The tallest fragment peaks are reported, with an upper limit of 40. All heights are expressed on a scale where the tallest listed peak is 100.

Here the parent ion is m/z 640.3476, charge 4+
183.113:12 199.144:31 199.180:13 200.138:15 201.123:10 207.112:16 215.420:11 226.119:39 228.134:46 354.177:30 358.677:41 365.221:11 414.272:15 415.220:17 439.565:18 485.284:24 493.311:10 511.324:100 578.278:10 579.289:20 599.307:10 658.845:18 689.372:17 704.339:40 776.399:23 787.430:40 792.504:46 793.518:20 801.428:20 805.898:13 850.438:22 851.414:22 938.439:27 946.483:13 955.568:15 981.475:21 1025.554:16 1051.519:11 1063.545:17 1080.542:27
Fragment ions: y4 414.27, y5 511.32, y8 792.50, y9 955.57, y13^2+ 689.37, y15^2+ 787.43, y22^3+ 801.43, int. PQQ 354.18, int. IPPG 365.22, int. PQQPQ 579.29
Best candidate: GVPQQPQHLPVGPHMYPAIPPGIK, probability 90%
Modifications: none; Molecular formula: C119H184N32O29S; Calculated mass: 2557.3628 Da; Precursor mass error: -0.6 ppm; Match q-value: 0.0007; Source protein: RNA-binding protein 33 (Rbm33, Q9CXK9); Position in protein: 1090-1113; Observed mass: 2557.361 Da; Residues whose order the peaks leave open: G1-V2, P3-L9, P10-V11, G12-M15, P17-I19, P21-K24
Probable co-eluting peptide: LNISFPATGCQK [z=2] - b2 228.13, y7 704.34, y8 851.41, y9 938.44, y10 1051.52

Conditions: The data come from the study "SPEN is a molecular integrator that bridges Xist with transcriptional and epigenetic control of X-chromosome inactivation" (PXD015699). The sample under study is from Mus musculus. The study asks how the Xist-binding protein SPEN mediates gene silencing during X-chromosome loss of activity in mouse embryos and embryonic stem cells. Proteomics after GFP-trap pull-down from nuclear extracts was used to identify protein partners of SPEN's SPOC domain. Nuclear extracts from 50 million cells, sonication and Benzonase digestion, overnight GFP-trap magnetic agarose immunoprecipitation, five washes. Conditions of this sample: material: nuclear extract; extract: GFP-trap immunoprecipitate. The protease used was trypsin. The instrument was Q Exactive HF-X, and the fragmentation method was HCD.